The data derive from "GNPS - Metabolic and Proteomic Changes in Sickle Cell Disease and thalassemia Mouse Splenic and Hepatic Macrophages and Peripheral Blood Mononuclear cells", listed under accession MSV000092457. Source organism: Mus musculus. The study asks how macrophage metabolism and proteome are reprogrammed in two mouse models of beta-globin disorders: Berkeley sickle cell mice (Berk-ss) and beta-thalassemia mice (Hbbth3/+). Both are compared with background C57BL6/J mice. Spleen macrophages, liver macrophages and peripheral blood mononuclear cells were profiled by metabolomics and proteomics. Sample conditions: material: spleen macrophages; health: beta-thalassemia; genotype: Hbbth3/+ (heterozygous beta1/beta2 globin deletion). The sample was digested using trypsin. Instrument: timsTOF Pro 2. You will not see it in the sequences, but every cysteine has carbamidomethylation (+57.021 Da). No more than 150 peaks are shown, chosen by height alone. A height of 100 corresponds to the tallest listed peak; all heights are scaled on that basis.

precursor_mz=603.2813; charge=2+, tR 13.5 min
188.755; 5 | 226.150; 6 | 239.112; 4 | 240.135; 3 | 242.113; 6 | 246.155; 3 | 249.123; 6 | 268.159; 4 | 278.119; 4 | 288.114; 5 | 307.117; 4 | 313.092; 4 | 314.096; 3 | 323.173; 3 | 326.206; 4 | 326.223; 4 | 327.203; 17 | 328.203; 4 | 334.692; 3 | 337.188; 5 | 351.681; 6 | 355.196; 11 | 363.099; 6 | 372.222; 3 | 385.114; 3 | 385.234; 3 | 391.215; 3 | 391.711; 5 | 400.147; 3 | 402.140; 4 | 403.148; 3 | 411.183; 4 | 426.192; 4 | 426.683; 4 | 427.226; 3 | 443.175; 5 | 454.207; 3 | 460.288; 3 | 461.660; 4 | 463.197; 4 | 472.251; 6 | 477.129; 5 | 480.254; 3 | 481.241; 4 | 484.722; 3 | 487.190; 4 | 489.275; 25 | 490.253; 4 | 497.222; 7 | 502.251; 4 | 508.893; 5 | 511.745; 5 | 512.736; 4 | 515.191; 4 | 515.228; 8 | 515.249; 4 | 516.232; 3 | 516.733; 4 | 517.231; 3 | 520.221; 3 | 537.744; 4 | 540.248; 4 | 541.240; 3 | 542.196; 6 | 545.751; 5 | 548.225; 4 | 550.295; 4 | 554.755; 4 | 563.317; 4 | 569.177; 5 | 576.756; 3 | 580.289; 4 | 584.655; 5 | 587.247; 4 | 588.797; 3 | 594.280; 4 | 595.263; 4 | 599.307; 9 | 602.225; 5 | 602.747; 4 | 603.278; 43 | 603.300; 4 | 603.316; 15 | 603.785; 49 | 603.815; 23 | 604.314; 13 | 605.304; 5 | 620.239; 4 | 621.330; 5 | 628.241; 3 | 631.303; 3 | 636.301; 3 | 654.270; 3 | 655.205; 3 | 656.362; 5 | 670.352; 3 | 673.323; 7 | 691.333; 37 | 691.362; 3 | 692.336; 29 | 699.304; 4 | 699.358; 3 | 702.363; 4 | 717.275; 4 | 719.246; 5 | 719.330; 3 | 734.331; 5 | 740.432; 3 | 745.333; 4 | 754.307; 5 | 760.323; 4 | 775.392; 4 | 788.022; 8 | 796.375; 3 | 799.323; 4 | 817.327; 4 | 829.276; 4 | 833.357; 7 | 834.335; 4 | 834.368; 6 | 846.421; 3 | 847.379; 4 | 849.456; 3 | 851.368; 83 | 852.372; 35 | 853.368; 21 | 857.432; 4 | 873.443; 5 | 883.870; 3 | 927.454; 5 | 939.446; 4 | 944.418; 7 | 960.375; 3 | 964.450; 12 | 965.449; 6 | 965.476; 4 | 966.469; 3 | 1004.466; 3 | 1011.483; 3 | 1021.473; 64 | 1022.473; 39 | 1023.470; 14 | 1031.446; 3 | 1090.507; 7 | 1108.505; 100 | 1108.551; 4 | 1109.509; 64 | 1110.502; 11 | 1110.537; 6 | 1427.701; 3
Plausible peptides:
* PSGLCSDNISR (99%)
Mods: only the fixed ones | Molecular formula: C47H80N16O19S | Precursor error: -2.1 ppm | Cleavages seen: 8 of 10 | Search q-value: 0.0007 | Measured neutral mass: 1204.548 Da | Peptide ends: one end was not made by the enzyme
Assignments: y4 489.275, y6 +SD 691.333, y7 +C 851.368, y7(2+) 426.192, y8 +L 964.450, y9 +G 1021.473, y10 +S 1108.505, y10(2+) 554.755, b3 +PSG 242.113, b4 +L 355.196, b5 +C 515.228, b9 944.418, b10 +S 1031.446, y4-NH3 472.251, y6-H2O 673.323, y7-H2O 833.357, y7-NH3 834.335, y10-H2O(2+) 545.751, b4-H2O 337.188, b5-H2O 497.222, a4 327.203, prec-H2O(2+) 594.280, prec(2+) 603.278, int. CSD 363.099, a4 13C 328.203, b5 13C 516.232, prec(2+) 13C 603.785, y6 13C 692.336, y7-H2O 13C 834.368, y7 13C 852.372, y7 13C2 853.368, y8 13C 965.449, y9 13C 1022.473, y9 13C2 1023.470, y10 13C 1109.509